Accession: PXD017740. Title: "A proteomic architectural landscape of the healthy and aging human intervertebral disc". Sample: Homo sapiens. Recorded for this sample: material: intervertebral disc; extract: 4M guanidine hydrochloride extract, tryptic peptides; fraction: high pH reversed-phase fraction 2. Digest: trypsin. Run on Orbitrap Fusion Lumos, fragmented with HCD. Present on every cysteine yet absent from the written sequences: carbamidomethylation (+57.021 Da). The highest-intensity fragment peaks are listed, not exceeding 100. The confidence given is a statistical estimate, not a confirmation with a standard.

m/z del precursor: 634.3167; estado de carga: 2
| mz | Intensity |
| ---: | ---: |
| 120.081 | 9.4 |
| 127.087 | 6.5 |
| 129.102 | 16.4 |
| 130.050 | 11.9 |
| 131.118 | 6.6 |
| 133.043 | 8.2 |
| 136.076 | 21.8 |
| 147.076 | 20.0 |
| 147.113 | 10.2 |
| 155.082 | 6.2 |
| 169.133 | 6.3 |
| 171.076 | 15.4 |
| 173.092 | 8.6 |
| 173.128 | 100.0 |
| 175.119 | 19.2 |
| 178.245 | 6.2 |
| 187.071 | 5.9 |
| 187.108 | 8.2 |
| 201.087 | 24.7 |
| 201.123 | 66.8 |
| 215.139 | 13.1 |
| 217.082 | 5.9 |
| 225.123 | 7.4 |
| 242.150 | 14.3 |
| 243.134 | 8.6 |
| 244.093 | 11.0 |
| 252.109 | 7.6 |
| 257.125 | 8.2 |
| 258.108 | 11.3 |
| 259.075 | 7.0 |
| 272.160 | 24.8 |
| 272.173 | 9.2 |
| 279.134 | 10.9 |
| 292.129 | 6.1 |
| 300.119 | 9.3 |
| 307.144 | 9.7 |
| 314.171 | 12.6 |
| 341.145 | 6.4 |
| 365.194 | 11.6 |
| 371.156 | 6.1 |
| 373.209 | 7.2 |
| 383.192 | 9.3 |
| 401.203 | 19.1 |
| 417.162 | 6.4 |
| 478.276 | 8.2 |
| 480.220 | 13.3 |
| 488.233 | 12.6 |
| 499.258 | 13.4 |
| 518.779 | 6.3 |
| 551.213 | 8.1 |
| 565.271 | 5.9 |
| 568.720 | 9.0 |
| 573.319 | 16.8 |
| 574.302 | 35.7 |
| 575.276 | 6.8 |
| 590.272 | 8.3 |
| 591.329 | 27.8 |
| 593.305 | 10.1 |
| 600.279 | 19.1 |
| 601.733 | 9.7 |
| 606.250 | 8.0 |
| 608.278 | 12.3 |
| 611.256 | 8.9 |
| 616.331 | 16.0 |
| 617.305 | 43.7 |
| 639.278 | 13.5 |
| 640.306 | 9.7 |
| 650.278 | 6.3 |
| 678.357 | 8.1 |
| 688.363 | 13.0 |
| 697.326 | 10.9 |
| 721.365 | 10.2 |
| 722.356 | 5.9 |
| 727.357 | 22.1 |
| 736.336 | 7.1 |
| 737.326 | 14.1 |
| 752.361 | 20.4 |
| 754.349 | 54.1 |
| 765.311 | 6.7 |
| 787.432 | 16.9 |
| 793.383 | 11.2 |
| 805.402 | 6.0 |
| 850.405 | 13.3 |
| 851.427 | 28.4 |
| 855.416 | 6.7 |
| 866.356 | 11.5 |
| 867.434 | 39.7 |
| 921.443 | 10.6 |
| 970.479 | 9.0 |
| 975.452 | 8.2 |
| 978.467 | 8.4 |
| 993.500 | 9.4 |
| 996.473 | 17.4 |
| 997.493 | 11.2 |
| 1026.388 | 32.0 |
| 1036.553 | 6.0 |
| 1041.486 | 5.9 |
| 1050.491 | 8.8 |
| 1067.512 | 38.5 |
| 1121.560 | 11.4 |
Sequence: SLAELGGHLDQQ (0.99)
Mass error: -1.2 ppm; Share of listed intensity explained: 38%; Bonds covered: 8 of 11; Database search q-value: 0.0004; Protein: Apolipoprotein A-IV (APOA4, P06727); Taxon: Homo sapiens; Measured neutral mass: 1266.619 Da; Residues the ladder does not order: S1-L2, H8-D10
Peaks accounted for: 147.076 [y1], 640.306 [y5], 697.326 [y6], 754.349 [y7], 867.434 [y8], 996.473 [y9], 1067.512 [y10], 201.123 [b2], 272.160 [b3], 401.203 [b4], 993.500 [b10], 1121.560 [b11], 130.050 [y1-NH3], 257.125 [y2-H2O], 258.108 [y2-NH3], 736.336 [y7-H2O], 737.326 [y7-NH3], 850.405 [y8-NH3], 978.467 [y9-H2O], 1050.491 [y10-NH3], 173.128 [a2], 373.209 [a4], 252.109 [int(GGH)], 314.171 [int(LAE)], 365.194 [int(LGGH)]